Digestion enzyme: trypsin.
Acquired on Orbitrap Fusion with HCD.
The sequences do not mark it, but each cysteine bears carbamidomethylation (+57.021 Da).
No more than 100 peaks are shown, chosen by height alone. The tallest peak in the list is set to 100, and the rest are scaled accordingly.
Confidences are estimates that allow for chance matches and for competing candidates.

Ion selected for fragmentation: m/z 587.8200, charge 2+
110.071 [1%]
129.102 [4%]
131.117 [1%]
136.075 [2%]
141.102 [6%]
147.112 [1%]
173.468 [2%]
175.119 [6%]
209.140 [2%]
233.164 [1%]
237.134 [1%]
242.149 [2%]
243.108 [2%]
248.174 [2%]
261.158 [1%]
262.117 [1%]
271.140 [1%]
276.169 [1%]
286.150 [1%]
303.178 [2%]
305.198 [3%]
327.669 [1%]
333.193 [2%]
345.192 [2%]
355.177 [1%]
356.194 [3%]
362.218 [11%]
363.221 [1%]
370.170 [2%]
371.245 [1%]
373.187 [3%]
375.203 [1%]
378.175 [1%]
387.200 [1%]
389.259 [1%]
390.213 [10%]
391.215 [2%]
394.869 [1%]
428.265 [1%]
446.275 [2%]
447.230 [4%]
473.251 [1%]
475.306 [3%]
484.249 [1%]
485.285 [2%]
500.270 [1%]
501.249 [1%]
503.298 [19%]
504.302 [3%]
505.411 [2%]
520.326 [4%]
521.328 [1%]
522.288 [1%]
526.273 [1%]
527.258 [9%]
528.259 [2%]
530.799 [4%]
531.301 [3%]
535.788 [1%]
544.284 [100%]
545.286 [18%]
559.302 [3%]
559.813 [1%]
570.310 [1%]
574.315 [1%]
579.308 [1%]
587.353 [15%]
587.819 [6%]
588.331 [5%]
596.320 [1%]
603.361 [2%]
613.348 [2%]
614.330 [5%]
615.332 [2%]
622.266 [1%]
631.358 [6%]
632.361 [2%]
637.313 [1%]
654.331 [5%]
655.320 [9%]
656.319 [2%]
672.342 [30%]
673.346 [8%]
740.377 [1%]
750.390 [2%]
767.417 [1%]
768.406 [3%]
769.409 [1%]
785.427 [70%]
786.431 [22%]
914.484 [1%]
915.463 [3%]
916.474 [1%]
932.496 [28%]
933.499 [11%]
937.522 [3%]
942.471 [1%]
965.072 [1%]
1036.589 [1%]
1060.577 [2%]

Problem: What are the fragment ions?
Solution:
* 175.119 = y1 +R
* 303.178 = y2 +Q
* 447.230 = y4 +GS
* 544.284 = y5 +P
* 672.342 = y6 +Q
* 932.496 = y8 +FL
* 390.213 = b2 +K(gg)F
* 503.298 = b3 +L
* 631.358 = b4 +Q
* 785.427 = b6 +PG
* 286.150 = y2-NH3
* 526.273 = y5-H2O
* 527.258 = y5-NH3
* 654.331 = y6-H2O
* 655.320 = y6-NH3
* 327.669 = y6-H2O²⁺
* 914.484 = y8-H2O
* 915.463 = y8-NH3
* 373.187 = b2-NH3
* 485.285 = b3-H2O
* 613.348 = b4-H2O
* 614.330 = b4-NH3
* 356.194 = b5-NH3²⁺
* 767.417 = b6-H2O
* 768.406 = b6-NH3
* 362.218 = a2
* 475.306 = a3
* 603.361 = a4
* 579.308 = parent-NH3²⁺
* 587.819 = parent²⁺
* 233.164 = internal FL-CO
* 242.149 = internal LQ
* 261.158 = internal FL
* 370.170 = internal QPGS
* 363.221 = a2+i
* 391.215 = b2+i
* 504.302 = b3+i
* 528.259 = y5-NH3+i
* 545.286 = y5+i
* 615.332 = b4-NH3+i
* 632.361 = b4+i
* 656.319 = y6-NH3+i
* 673.346 = y6+i
* 769.409 = b6-NH3+i
* 786.431 = b6+i
* 916.474 = y8-NH3+i
* 933.499 = y8+i

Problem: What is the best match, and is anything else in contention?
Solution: K(gg)FLQPGSQR
Assignment confidence: almost certain, 99%
Also possible: n/a

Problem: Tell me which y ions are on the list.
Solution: y1, y2, y4, y5, y6 and y8.